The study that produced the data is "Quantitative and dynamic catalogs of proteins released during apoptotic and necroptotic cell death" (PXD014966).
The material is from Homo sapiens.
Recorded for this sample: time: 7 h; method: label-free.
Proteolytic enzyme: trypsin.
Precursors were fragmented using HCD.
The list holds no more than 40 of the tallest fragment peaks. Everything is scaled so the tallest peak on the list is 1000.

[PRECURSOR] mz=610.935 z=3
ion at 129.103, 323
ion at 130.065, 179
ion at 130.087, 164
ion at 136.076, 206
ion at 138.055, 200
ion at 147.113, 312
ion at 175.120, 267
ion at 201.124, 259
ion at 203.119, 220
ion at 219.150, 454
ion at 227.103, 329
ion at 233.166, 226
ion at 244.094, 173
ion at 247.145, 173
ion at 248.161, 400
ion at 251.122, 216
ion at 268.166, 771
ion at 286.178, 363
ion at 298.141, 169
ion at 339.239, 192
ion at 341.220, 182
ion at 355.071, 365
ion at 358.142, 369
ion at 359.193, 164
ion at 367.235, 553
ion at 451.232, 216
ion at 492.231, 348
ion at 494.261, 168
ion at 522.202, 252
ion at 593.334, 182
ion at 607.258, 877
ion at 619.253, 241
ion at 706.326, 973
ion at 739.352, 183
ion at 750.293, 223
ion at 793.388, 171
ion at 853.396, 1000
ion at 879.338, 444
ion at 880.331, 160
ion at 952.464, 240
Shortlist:
1. FMQDPMEVFVDDETK [0.99]
Explained intensity: 57%
Cleavages seen: 10 of 14
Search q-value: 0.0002
Neutral mass: 1829.783 Da
Matched peaks:
ion at 129.103, 323 y1-H2O
ion at 130.065, 179 ?
ion at 130.087, 164 y1-NH3
ion at 136.076, 206 ?
ion at 138.055, 200 ?
ion at 147.113, 312 y1
ion at 175.120, 267 ?
ion at 201.124, 259 ?
ion at 203.119, 220 ?
ion at 219.150, 454 internal VF-CO
ion at 227.103, 329 ?
ion at 233.166, 226 ?
ion at 244.094, 173 internal QD
ion at 247.145, 173 internal VF
ion at 248.161, 400 y2
ion at 251.122, 216 a2
ion at 268.166, 771 ?
ion at 286.178, 363 ?
ion at 298.141, 169 ?
ion at 339.239, 192 ?
ion at 341.220, 182 ?
ion at 355.071, 365 ?
ion at 358.142, 369 internal PME
ion at 359.193, 164 y3-H2O
ion at 367.235, 553 ?
ion at 451.232, 216 ?
ion at 492.231, 348 y4
ion at 494.261, 168 ?
ion at 522.202, 252 b4
ion at 593.334, 182 ?
ion at 607.258, 877 y5
ion at 619.253, 241 b5
ion at 706.326, 973 y6
ion at 739.352, 183 ?
ion at 750.293, 223 b6
ion at 793.388, 171 ?
ion at 853.396, 1000 y7
ion at 879.338, 444 b7
ion at 880.331, 160 ?
ion at 952.464, 240 y8